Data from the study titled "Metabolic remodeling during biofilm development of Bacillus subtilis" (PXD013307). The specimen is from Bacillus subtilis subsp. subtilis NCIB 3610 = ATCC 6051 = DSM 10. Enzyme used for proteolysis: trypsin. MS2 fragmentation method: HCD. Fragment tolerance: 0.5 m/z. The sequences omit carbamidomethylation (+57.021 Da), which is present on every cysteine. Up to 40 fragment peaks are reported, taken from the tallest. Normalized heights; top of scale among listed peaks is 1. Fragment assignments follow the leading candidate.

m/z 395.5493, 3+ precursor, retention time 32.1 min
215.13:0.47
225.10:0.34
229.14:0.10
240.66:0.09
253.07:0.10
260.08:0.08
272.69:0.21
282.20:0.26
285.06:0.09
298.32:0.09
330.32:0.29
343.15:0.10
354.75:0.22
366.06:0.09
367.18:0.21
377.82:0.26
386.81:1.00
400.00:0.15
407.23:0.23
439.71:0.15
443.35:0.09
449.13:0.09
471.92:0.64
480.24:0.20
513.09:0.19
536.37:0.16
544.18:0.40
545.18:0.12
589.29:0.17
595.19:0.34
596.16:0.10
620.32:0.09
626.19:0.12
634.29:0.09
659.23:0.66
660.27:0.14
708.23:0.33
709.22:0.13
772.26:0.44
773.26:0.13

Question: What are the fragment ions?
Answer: 260.08 (y2), 407.23 (y3), 544.18 (y4), 272.69 (y4 2+), 659.23 (y5), 330.32 (y5 2+), 772.26 (y6), 386.81 (y6 2+), 443.35 (y7 2+), 471.92 (y8 2+), 225.10 (b2-H2O), 215.13 (a2), 545.18 (y4 isotope), 660.27 (y5 isotope), 773.26 (y6 isotope)

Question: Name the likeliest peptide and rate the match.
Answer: ELGIIDHM(+15.99)IK (prob. 99%)